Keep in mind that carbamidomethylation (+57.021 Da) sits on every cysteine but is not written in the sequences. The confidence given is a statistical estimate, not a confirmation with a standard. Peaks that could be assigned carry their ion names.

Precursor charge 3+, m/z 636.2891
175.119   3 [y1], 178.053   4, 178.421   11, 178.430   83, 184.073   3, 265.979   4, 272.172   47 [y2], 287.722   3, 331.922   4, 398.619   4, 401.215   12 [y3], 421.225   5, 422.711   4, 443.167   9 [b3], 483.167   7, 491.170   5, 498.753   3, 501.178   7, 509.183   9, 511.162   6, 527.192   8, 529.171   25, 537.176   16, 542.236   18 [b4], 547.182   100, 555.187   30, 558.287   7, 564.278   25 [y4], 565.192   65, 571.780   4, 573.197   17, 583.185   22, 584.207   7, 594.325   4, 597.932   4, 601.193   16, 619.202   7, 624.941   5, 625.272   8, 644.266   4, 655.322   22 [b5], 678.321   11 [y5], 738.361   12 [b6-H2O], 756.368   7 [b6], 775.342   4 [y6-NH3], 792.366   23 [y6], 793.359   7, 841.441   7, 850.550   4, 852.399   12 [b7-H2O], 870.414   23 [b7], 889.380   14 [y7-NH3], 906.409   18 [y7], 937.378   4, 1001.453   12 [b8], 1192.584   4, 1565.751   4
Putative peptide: (carb)-FDHVITNMNNNYEPR
Match confidence: high, 85%
Close rivals: other [very low, 15%]
PTMs: carbamylation on the N-terminus; Molecular formula: C81H119N25O27S; Calculated monoisotopic mass: 1905.8428 Da; Backbone bonds with an ion: 12 of 14; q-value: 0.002; Species: Homo sapiens; Precursor neutral mass: 1905.845 Da; Residues whose order the peaks leave open: F1-H3

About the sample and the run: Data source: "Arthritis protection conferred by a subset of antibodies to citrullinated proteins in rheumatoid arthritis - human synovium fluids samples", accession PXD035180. The origin of the sample is Homo sapiens. Experimental condition: material: synovial fluid, immunoprecipitated; clinical group: rheumatoid arthritis. The protein sample was treated with trypsin for digestion. Mass spectrometer: Orbitrap Fusion Lumos. Fragmentation method: HCD.